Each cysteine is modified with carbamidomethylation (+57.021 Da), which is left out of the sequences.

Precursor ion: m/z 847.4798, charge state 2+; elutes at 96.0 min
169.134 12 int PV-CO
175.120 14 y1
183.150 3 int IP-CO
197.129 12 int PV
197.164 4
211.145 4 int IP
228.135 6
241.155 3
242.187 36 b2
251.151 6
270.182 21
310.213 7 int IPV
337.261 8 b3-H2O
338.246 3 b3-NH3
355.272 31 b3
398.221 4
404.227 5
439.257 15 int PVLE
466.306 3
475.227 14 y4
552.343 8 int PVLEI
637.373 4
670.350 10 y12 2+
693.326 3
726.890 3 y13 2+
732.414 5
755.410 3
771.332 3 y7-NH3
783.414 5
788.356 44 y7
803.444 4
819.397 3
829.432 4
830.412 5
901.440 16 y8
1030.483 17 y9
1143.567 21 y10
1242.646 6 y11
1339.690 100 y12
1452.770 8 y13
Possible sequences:
1. LKIPVLEIPTDQGDR | secure, 99%
Elemental formula: C75H128N20O24 | Monoisotopic mass: 1692.9410 Da | Error: +2.4 ppm | Intensity explained: 82% | Protein's organism: Bombyx mori

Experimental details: In terms of species, the sample is from Bombyx mori. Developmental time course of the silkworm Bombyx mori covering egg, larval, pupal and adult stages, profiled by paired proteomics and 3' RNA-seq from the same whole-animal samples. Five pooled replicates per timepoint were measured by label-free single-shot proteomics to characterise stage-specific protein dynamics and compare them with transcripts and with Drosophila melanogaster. Experimental condition: material: whole animal; time: pupa, day 3 post-pupation; stage: pupa. The enzyme used for digestion was trypsin. Measured on Orbitrap Exploris 480 (HCD).